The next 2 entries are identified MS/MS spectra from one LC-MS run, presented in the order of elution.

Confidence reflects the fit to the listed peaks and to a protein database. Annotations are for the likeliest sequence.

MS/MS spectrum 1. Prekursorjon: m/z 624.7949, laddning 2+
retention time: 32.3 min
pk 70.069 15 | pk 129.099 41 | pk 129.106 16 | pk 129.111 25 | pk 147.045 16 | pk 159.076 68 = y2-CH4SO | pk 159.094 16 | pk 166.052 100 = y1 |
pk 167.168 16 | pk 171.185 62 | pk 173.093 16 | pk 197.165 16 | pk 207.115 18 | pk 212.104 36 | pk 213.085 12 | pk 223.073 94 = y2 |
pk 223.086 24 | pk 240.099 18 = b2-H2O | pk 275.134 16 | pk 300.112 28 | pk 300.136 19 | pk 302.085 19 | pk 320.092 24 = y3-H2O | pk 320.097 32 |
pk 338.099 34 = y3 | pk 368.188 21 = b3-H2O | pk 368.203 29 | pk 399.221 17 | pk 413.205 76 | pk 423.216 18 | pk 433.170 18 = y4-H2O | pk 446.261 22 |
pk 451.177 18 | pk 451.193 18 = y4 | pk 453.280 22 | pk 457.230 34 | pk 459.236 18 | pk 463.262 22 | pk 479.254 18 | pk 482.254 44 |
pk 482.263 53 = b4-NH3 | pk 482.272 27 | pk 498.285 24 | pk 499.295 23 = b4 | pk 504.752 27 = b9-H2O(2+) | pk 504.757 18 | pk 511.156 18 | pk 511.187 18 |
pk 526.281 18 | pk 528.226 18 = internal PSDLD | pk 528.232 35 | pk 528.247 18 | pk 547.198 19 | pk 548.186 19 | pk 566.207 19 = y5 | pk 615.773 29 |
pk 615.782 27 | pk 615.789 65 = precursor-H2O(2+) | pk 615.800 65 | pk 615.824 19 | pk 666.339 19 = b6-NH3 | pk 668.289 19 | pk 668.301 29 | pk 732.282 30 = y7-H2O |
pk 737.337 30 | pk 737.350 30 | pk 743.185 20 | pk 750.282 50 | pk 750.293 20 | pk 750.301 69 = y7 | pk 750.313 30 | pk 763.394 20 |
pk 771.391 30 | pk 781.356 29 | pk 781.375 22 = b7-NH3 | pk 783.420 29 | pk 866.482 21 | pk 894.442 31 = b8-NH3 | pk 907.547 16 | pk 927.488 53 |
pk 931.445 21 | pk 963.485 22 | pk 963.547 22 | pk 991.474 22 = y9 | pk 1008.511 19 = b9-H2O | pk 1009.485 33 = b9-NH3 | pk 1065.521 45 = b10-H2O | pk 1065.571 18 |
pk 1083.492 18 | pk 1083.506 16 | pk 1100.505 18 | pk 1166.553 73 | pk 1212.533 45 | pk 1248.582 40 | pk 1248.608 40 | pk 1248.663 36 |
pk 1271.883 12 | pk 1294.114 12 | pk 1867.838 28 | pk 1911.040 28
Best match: QEKLPSDLDGM(ox)
Confidence in the match: 0.98
Close rivals: -
Modified residues: oxidation on M11 | Intensity explained: 31% | Bonds covered: 7 of 10

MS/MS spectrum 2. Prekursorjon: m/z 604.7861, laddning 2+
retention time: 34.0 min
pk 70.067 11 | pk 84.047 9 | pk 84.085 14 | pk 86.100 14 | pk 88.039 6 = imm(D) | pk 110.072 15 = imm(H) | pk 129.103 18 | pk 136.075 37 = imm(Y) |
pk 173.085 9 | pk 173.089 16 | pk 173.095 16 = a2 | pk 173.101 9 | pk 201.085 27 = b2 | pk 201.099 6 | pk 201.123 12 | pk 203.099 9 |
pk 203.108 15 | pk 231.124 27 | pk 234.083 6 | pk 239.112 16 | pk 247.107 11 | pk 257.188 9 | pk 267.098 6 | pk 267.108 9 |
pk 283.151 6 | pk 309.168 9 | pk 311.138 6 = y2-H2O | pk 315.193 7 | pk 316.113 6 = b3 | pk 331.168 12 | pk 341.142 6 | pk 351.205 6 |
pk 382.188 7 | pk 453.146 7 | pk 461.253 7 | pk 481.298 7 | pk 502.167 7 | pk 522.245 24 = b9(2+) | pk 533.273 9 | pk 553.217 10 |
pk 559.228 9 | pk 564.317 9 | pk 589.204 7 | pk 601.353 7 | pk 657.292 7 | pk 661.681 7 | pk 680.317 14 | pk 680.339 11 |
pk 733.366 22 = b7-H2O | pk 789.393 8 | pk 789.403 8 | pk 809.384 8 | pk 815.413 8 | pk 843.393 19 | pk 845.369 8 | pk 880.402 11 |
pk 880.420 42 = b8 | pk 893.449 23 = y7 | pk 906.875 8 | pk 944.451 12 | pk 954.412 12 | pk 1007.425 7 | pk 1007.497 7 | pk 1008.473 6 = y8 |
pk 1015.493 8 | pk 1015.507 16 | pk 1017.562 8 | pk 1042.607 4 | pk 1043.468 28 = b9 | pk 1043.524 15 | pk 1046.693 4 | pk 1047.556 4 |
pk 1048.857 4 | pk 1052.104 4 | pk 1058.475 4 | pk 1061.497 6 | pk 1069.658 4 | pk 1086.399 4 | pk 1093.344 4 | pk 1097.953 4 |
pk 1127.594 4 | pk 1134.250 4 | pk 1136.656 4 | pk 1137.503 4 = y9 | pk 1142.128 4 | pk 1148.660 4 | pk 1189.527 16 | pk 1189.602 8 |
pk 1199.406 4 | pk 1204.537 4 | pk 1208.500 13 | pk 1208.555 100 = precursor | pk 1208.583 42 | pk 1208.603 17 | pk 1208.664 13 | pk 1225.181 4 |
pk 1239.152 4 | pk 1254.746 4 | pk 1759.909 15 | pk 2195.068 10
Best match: AEDGLKHEYF
Confidence in the match: 0.90
Close rivals: -
Modified residues: none | Intensity explained: 32% | Bonds covered: 5 of 9

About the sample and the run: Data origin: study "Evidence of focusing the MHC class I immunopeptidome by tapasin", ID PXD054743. Organism: Homo sapiens. Non-denaturing cell lysis, MHC class I immunoaffinity purification with pan-HLA class I antibody W6/32, acid elution of peptides, fractionation into 9 peptide pools per line; DDA on a SCIEX TripleTOF 5600+. Sample details: strain: LCL 721.220; material: B-lymphoblast cell line; genotype: HLA-B*44:02 with tapasin; extract: MHC class I immunoaffinity purified peptides, acid eluted; fraction: 5. The experiment did not involve protease digestion of the sample. Spectra were acquired on TripleTOF 5600.